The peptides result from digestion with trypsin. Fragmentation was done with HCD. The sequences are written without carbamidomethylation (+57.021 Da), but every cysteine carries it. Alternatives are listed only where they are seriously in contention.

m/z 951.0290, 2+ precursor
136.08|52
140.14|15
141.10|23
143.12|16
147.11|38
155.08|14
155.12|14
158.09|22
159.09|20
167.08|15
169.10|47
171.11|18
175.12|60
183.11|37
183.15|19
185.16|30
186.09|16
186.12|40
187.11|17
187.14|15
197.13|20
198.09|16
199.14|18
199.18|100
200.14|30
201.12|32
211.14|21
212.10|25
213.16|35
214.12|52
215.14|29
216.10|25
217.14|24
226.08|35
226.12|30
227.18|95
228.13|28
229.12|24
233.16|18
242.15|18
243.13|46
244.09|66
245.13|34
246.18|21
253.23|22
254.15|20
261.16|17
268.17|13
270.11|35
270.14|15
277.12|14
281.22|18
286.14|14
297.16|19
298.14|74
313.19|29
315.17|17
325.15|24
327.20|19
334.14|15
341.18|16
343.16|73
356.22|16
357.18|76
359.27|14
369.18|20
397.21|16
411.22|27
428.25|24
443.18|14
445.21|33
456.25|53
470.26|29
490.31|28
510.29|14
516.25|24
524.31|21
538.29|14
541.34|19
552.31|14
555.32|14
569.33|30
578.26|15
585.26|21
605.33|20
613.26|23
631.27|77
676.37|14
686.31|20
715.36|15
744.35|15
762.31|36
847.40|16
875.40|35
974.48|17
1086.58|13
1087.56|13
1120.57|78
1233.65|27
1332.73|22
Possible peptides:
#1 ILENVVLPAEFADMLVK, almost certain, 99%
Modified residues: none | Chemical formula: C88H145N19O25S | Error: +2.9 ppm | Order taken from the database: P8-F11
Fragment ions: y1 at 147.11, a2 at 199.18, b2 at 227.18, y2 at 246.18, b3 at 356.22, y3 at 359.27, b4 at 470.26, y4 at 490.31, a5 at 541.34, b5-NH3 at 552.31, b5 at 569.33, y5 at 605.33, y6 at 676.37, y10 at 1120.57, y11 at 1233.65, y12 at 1332.73